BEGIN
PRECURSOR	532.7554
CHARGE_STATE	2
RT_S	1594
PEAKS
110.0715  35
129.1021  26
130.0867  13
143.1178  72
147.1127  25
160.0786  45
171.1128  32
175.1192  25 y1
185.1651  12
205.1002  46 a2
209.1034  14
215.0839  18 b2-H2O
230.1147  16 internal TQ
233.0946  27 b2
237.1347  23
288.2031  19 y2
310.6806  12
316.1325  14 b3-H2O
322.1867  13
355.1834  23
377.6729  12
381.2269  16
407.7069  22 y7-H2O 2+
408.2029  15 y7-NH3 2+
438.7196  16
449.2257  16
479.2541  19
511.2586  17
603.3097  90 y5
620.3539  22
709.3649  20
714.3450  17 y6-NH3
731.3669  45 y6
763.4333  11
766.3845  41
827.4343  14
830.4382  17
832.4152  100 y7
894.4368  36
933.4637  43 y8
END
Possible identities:
1. MTTQGEELR (prob. 99%)
Modifications: none | Monoisotopic mass: 1063.4968 Da | Error: -0.5 ppm | Share of listed intensity explained: 45% | Bond coverage: 6 of 8 | Source protein: Golgin subfamily A member 4 (Golga4, Q5U4E6) | Measured neutral mass: 1063.496 Da

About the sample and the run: The material is from Rattus norvegicus. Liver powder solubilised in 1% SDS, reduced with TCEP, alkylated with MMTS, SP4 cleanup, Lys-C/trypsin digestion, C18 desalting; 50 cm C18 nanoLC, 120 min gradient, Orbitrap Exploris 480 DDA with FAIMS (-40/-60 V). Recorded for this sample: strain: BXH6 recombinant inbred; material: liver; genotype: wild type. Protease for the digest: trypsin. Instrument: Orbitrap Exploris 480, HCD.